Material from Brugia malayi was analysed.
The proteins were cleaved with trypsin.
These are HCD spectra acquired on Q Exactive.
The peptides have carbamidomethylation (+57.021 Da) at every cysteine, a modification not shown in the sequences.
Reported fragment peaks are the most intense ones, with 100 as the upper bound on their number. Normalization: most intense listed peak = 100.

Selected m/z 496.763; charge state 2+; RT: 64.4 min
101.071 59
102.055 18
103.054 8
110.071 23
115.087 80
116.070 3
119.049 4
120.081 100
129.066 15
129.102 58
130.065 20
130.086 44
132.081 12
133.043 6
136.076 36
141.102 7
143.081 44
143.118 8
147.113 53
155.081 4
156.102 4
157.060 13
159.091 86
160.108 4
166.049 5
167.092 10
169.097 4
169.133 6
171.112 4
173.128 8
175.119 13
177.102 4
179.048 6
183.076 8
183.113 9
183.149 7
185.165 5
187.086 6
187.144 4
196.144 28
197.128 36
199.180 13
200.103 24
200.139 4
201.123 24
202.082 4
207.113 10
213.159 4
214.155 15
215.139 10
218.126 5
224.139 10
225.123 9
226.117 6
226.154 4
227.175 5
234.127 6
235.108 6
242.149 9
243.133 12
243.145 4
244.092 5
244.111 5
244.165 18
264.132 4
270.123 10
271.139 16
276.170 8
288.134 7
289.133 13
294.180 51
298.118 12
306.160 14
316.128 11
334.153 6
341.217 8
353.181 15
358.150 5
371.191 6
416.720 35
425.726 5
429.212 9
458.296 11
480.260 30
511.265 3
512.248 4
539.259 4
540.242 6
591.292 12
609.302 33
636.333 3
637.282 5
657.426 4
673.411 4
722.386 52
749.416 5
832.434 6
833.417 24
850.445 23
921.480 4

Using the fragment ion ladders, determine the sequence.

Converting the precursor at m/z 496.763 (2+) to neutral mass gives 991.511 Da.

y series from the C-terminal end, starting value H2O + H+ (19.018):
y1 147.113: +128.095 = K
y2 294.180: +147.067 = F
y3 480.260: +186.080 = W
y4 609.302: +129.042 = E
y5 722.386: +113.084 = L/I
y6 850.445: +128.059 = Q
y7 921.480: +71.035 = A
Last y ion to MH+: 71.04 = A

b ions in order from the N-terminus, measured from a proton (1.007):
b2 143.081: +142.074 = a gap consistent with A + A
b3 271.139: +128.058 = Q

So the match is AAQIEWFK, and its mass works out to 991.513 Da. The ladders do not distinguish L from I.

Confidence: 0.99
Peak annotations: {"120.081": "Imm-F", "159.091": "Imm-W", "115.087": "a2", "101.071": "Imm-Q", "129.102": "y1-H2O", "147.113": "y1", "722.386": "y5", "294.180": "y2", "130.086": "y1-NH3", "143.081": "b2", "416.720": "y6-H2O^2+", "609.302": "y4", "480.260": "y3", "833.417": "y6-NH3", "200.103": "internal AQ", "850.445": "y6", "102.055": "Imm-E", "271.139": "b3", "353.181": "y5-NH3^2+", "214.155": "internal QI-CO", "306.160": "internal WF-CO", "298.118": "internal EW-H2O", "591.292": "y4-H2O", "243.133": "internal IE", "316.128": "internal EW", "215.139": "internal IE-CO", "225.123": "internal IE-H2O", "242.149": "internal QI", "429.212": "internal IEW", "276.170": "y2-H2O", "288.134": "internal EW-CO", "371.191": "internal QIE", "832.434": "y6-H2O", "334.153": "internal WF", "425.726": "y6^2+", "243.145": "a3", "921.480": "y7"}